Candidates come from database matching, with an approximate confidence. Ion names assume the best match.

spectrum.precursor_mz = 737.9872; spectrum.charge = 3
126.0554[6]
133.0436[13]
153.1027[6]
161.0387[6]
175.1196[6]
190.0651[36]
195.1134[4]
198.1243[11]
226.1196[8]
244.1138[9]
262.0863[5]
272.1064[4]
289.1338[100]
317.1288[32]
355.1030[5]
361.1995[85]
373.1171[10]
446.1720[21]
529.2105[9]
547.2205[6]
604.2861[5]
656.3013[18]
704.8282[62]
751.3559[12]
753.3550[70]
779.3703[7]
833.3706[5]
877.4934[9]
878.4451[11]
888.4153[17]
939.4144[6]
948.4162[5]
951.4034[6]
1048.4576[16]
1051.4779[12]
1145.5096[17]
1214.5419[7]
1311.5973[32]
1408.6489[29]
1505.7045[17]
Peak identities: 133.0436 imm. C(cam); 175.1196 y1; 190.0651 a1; 195.1134 internal PP; 262.0863 internal TC[Carbamidomethyl]; 289.1338 a2; 317.1288 b2; 361.1995 y2; 446.1720 b3; 529.2105 b4-H2O; 547.2205 b4; 604.2861 y4; 656.3013 y9 2+; 704.8282 y10 2+; 751.3559 y5; 753.3550 y11 2+; 833.3706 y12 2+; 888.4153 y6; 939.4144 y14-H2O 2+; 948.4162 y14 2+; 1051.4779 y7; 1214.5419 y8; 1311.5973 y9; 1408.6489 y10; 1505.7045 y11
Call: [Carbamidomethyl]-C[Carbamidomethyl]VETC[Carbamidomethyl]PPPYYHFQDWR
Confidence: 70%
Not ruled out: none of these (confidence 30%)
Precursor neutral mass: 2210.940 Da

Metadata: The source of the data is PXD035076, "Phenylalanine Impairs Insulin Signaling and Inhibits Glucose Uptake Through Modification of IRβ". The sample material stems from Homo sapiens. The study asks whether phenylalanine impairs insulin signalling by modifying the insulin receptor. FLAG-tagged insulin receptor was expressed in HepG2 cells grown without or with methyl-phenylalanine, immunoprecipitated and analysed by LC-MS/MS to detect phenylalanylation of lysine 1057/1079 of the receptor beta chain. Experimental condition: strain: HepG2; material: cells; genotype: ectopic expression of FLAG-tagged insulin receptor; extract: anti-FLAG immunoprecipitation of insulin receptor, on-bead trypsin digest. Protease: trypsin. Setup: Orbitrap Fusion Lumos, HCD.